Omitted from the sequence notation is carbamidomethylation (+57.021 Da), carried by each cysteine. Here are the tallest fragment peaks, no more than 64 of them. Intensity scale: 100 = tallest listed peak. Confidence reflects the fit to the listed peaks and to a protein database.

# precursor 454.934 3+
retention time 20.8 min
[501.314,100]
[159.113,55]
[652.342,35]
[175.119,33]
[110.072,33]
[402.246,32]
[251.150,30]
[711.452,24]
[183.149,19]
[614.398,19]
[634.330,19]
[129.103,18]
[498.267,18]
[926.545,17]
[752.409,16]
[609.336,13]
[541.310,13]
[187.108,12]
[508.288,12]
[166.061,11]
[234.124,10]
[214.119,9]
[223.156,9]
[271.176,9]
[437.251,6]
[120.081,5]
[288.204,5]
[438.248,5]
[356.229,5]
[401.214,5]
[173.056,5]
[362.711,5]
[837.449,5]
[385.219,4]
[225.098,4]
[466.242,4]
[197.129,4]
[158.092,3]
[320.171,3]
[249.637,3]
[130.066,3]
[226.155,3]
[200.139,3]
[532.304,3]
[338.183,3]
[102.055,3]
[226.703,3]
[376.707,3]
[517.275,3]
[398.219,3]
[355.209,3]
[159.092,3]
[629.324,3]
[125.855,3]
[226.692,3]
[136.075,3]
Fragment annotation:
| m/z | ion |
|---|---|
| 110.072 | imm H |
| 158.092 | y1-NH3 |
| 159.113 | a2 |
| 175.119 | y1 |
| 187.108 | b2 |
| 214.119 | internal VN |
| 223.156 | internal LH-CO |
| 225.098 | internal HS |
| 251.150 | internal LH |
| 271.176 | y2-NH3 |
| 288.204 | y2 |
| 320.171 | internal LHS-H2O |
| 338.183 | internal LHS |
| 356.229 | y6(2+) |
| 385.219 | y3-NH3 |
| 402.246 | y3 |
| 437.251 | b4 |
| 466.242 | internal LHSQ |
| 501.314 | y4 |
| 532.304 | y9(2+) |
| 614.398 | y5 |
| 634.330 | b6-H2O |
| 652.342 | b6 |
| 711.452 | y6 |
| 926.545 | y8 |
Shortlist:
#1 SVLHSQPIVNIR: 99%
Mods: none
Molecular formula: C60H103N19O17
Matched intensity: 69%
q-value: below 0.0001
Protein match: Amyloid beta precursor protein binding family B member 2 (Apbb2, Q9DBR4)
Taxon: Mus musculus
Measured neutral mass: 1361.780 Da
Residues the ladder does not order: S1-V2, S5-Q6

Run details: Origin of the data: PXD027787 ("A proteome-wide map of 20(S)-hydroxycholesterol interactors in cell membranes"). The biological material was derived from Mus musculus. Sample details: strain: NIH3T3; material: cell lysate; extract: biotinylated 20(S)-hydroxycholesterol probe pulldown. Digestion of the proteins employed trypsin. Fragmentation: HCD.